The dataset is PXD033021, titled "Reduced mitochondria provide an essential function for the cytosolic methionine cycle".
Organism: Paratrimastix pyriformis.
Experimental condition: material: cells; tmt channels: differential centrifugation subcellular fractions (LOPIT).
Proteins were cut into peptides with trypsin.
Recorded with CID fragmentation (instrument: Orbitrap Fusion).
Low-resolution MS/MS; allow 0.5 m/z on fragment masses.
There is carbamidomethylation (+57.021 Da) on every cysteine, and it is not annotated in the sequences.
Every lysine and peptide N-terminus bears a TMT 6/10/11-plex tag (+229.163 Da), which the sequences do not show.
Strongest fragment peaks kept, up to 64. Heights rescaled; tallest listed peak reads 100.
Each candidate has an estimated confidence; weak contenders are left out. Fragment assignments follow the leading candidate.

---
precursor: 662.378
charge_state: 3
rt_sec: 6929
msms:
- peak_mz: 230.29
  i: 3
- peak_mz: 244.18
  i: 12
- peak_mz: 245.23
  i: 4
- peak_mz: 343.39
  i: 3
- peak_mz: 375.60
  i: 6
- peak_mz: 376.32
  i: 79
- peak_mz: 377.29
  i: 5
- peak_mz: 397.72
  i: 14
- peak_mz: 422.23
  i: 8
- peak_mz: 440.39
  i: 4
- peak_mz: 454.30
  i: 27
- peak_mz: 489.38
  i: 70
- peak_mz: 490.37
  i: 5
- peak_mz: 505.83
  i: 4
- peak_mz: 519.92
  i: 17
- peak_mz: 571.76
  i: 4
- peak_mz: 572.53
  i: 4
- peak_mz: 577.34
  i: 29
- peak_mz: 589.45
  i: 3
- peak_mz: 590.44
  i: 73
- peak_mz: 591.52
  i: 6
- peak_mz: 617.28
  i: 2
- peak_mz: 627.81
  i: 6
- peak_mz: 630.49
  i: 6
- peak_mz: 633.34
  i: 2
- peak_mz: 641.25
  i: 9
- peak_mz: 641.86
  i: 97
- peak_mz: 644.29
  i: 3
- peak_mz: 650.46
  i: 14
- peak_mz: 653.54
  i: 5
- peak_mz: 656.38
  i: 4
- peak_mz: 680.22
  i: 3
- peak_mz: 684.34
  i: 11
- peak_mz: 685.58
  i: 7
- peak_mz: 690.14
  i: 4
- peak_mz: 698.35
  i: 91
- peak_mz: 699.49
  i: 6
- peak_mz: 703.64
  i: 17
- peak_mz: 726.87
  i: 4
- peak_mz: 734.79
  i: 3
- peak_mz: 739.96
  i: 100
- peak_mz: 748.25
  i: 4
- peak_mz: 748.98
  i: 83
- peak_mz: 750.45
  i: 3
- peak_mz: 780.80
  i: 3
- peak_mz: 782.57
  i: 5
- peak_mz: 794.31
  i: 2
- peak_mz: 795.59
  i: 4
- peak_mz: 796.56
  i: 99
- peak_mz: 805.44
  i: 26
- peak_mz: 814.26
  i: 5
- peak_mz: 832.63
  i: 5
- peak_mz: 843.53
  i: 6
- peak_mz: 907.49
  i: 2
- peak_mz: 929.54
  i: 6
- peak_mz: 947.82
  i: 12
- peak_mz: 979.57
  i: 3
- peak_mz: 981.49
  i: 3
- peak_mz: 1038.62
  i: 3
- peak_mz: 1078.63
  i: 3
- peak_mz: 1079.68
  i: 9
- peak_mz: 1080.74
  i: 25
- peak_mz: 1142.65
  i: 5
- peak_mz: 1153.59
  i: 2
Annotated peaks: 376.32 y(1) +K, 489.38 y(2) +L, 590.44 y(3) +T, 703.64 y(4) +L, 832.63 y(5) +E, 1078.63 y(7) +MD, 653.54 y(9)^2+ +NL, 397.72 b(5)^2+, 907.49 b(6) +L, 454.30 b(6)^2+, 1038.62 b(7) +M, 519.92 b(7)^2+, 1153.59 b(8) +D, 577.34 b(8)^2+, 641.86 b(9)^2+ +E, 698.35 b(10)^2+ +L, 748.98 b(11)^2+ +T, 805.44 b(12)^2+ +L, 929.54 y(6)-H2O, 739.96 b(11)-H2O^2+, 796.56 b(12)-H2O^2+, 377.29 y(1) M+1, 490.37 y(2) M+1, 591.52 y(3) M+1
Best match: AHEINLMDELTLK (confident, 99%)
Calculated mass: 1984.1069 Da; Explained intensity: 79%; Cleavages seen: 9 of 12; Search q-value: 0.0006; Protein match: DEAD-box ATP-dependent RNA helicase 6 (PAPYR_4172, A0ABQ8UKN7)